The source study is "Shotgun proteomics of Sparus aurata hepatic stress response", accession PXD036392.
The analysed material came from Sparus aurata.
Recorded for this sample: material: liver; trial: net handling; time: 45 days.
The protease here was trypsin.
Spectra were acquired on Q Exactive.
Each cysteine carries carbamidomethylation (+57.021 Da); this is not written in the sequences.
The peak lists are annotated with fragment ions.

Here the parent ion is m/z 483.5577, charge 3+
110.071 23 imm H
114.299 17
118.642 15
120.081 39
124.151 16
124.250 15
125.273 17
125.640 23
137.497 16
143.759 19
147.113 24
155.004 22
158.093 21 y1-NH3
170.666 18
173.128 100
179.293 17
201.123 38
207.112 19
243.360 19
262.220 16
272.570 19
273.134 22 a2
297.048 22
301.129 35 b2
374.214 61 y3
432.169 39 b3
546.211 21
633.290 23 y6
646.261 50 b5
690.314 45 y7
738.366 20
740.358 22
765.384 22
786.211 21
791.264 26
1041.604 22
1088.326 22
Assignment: YHMVDIGGSDAQR
Probability: 0.99
Close rivals: none
Mods: none
Calculated monoisotopic mass: 1447.6514 Da
Mass error: -0.1 ppm
Cleavages seen: 6 of 12
From protein: Tetratricopeptide repeat protein 38 (TTC38, A0A671YTU2)
Order not shown by the fragments: Y1-H2, V4-D5, G8-D10, A11-R13